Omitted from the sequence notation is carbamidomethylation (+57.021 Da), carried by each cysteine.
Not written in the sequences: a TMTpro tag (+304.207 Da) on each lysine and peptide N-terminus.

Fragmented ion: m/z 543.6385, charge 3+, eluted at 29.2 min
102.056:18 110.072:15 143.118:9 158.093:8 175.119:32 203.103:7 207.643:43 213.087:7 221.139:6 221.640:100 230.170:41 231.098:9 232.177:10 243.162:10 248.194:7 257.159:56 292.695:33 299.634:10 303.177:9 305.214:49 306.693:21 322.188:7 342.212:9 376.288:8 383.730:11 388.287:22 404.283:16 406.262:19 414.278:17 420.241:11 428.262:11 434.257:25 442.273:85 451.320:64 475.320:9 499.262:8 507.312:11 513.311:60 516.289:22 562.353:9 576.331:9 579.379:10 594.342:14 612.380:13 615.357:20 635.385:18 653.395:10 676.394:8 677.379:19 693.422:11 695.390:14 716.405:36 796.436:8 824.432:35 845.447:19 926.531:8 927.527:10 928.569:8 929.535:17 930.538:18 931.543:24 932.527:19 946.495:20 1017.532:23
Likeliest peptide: HAVATETVNNLR
Match confidence: confident
Runners-up: none in contention
Elemental formula: C63[13C]7H118N20[15N]2O22
Theoretical neutral mass: 1627.8967 Da
Mass error: -1.8 ppm
Backbone bonds with an ion: 9 of 11
Measured neutral mass: 1627.894 Da
Annotated peaks: y1 at 175.119; y4 at 516.289; y5 at 615.357; y6 at 716.405; y7 at 845.447; y8 at 946.495; y9 at 1017.532; b1 at 442.273; b1^2 at 221.640; b2 at 513.311; b2^2 at 257.159; b3 at 612.380; b3^2 at 306.693; b4^2 at 342.212; y1-NH3 at 158.093; y4-NH3 at 499.262; b5-H2O^2 at 383.730; a1 at 414.278; internal-TE-CO at 203.103; internal-TE-H2O at 213.087; internal-TE at 231.098; E immonium at 102.056; H immonium at 110.072; intact tag at 305.214

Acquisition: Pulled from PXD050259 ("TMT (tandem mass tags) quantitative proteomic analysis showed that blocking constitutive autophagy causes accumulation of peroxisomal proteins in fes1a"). Organism: Arabidopsis thaliana. Sample conditions: material: seedlings; medium: MS solid medium. Enzyme: trypsin. MS2 spectra: HCD, acquired on Q Exactive HF.